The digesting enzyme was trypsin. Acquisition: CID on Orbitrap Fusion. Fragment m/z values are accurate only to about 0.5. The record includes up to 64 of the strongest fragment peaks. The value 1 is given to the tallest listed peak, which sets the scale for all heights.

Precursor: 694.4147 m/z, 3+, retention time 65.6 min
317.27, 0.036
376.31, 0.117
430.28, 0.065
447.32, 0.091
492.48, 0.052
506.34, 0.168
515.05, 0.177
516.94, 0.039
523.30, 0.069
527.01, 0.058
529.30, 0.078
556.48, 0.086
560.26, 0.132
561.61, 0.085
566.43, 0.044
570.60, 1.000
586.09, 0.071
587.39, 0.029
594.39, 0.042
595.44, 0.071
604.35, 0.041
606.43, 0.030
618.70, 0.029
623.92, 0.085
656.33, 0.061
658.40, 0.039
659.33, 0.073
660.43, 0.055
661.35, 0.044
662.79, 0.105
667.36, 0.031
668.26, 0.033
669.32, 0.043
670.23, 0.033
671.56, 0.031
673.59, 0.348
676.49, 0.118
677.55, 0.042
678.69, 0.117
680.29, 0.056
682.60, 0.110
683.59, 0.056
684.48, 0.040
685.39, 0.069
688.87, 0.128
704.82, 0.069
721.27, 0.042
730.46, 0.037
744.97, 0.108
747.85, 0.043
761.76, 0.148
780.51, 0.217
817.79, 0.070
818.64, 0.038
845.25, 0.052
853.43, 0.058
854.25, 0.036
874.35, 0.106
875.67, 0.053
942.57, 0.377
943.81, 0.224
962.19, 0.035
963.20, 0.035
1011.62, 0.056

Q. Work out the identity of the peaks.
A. y1 +K(tmt) (376.31) | y2 +A (447.32) | y3 +I (560.26) | y4 +I (673.59) | y7 +PTA (942.57) | y9 2+ +HQ (604.35) | b6 (874.35) | b7 +H (1011.62) | b7 2+ (506.34) | b8 2+ +Q (570.60) | b12 2+ (761.76) | b8-H2O 2+ (561.61) | a5 (676.49)

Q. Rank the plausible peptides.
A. (tmt)-AFGQAK(ac)HQPTAIIAK(tmt) (confident, 99%)